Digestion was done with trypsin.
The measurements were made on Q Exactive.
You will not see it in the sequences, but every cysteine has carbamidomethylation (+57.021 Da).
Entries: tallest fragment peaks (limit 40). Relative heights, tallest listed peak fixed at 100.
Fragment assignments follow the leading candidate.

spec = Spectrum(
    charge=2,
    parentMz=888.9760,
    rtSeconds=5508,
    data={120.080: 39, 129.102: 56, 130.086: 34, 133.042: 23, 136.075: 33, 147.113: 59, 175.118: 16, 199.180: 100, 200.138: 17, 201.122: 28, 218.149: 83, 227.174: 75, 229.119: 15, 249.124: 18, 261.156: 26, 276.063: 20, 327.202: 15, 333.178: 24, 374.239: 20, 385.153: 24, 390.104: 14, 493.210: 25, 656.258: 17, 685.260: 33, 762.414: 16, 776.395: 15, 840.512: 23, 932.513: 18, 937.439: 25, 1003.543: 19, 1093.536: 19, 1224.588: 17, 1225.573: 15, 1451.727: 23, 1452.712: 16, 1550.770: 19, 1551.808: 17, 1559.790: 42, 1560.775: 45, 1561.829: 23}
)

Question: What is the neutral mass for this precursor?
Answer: 1775.937 Da, from (m/z − 1.00728) × 2.

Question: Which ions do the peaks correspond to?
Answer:
y1	147.113
y2	218.149
y3	333.178
y4	493.210
y5	656.258
y8	937.439
y9	1093.536
y10	1224.588
y12	1451.727
y13	1550.770
b2	227.174
b7	840.512
b13	1559.790
y1-H2O	129.102
y1-NH3	130.086
y2-H2O	200.138
y2-NH3	201.122
a2	199.180
internal-CD	276.063
internal-IVN	327.202
imm. C(cam)	133.042
imm. Y	136.075

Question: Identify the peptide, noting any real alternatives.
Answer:
1. LIVNLMRPLAYCDAK	0.99

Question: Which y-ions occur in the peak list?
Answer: y1, y2, y3, y4, y5, y8, y9, y10, y12 and y13.

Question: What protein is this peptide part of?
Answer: Annexin A6 (Anxa6, P48037), residues 85 to 99; the same sequence is also encoded elsewhere (other genes: 1).

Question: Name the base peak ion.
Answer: That's a2 at m/z 199.180, in other words the first 2 residues (LI), charge 1+, minus CO.